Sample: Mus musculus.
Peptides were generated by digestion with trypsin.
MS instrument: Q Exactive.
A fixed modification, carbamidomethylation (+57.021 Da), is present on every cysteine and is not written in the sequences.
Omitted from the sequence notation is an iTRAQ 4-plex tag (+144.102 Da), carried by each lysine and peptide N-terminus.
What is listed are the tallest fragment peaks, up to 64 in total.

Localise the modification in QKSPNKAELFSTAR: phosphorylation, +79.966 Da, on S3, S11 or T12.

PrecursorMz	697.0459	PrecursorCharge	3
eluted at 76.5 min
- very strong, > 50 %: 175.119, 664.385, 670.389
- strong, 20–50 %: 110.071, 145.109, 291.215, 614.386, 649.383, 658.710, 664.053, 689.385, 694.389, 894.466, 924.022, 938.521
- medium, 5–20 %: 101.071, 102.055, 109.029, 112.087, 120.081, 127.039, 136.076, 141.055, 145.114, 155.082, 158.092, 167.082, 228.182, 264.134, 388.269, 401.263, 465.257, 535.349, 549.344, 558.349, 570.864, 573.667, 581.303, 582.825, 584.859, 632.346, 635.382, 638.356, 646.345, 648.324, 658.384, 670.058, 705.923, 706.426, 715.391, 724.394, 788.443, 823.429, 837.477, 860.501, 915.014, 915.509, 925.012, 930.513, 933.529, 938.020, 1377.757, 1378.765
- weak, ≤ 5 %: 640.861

The ions y(11)(2+) at 689.385, y(6) at 694.389 and y(8) at 894.466 fit S3 and not S11. Placement on S3 fits y(11)(2+) at 689.385, y(6) at 694.389 and y(8) at 894.466; placement on T12 does not. The modification is placed on S3, which gives QKS[Phospho]PNKAELFSTAR.

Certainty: high
Assigned peaks:
175.119,y(1)
581.303,y(5)
694.389,y(6)
823.429,y(7)
894.466,y(8)
640.861,y(10)(2+)
1377.757,y(11)
689.385,y(11)(2+)
158.092,y(1)-NH3
632.346,y(10)-NH3(2+)
614.386,b(3)-H3PO4
549.344,b(6)-H3PO4(2+)
584.859,b(7)-H3PO4(2+)
649.383,b(8)-H3PO4(2+)
705.923,b(9)-H3PO4(2+)
664.385,parent-H3PO4(3+)
101.071,imm. Q
102.055,imm. E
112.087,imm. R-NH3
120.081,imm. F
145.109,tag ion
1378.765,y(11)+i